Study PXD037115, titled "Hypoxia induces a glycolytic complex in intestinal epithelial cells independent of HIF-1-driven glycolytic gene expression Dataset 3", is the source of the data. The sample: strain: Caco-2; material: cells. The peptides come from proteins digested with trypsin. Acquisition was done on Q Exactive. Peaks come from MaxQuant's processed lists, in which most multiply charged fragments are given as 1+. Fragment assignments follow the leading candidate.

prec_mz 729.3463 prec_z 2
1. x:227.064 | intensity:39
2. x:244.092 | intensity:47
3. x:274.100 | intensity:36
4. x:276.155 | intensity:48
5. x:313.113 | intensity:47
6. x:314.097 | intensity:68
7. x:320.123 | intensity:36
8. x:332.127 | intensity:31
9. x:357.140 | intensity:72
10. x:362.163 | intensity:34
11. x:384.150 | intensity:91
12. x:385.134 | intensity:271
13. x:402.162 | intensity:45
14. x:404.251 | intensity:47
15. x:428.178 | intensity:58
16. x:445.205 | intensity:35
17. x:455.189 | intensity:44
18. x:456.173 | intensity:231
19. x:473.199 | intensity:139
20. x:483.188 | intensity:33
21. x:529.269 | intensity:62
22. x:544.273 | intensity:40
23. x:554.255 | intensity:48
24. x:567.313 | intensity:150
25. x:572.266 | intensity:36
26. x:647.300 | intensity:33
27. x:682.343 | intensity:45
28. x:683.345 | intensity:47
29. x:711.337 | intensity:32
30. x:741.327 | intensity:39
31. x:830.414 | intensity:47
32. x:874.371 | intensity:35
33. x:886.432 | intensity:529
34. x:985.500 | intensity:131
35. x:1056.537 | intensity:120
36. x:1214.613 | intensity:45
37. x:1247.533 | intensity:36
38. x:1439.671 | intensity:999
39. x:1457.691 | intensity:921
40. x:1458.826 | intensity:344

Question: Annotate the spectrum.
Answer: 276.155 y2 +EK, 404.251 y3 +K, 567.313 y4 +Y, 682.343 y5 +D, 886.432 y7 +GF, 985.500 y8 +V, 1056.537 y9 +A, 1214.613 y11 +SA, 244.092 b2 +QD, 402.162 b4 +SA, 473.199 b5 +A, 572.266 b6 +V, 227.064 b2-NH3, 313.113 b3-H2O, 314.097 b3-NH3, 384.150 b4-H2O, 385.134 b4-NH3, 455.189 b5-H2O, 456.173 b5-NH3, 554.255 b6-H2O, 445.205 a5, 544.273 a6, 1457.691 prec, 320.123 GFD internal, 483.188 GFDY internal

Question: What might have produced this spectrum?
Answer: QDSAAVGFDYKEK - confident, 99%

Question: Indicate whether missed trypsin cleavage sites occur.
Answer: Count: 1. Location: after K11.

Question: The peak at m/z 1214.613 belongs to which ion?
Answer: m/z 1214.613 is labelled y11, which refers to the last 11 residues (SAAVGFDYKEK), charge 1+.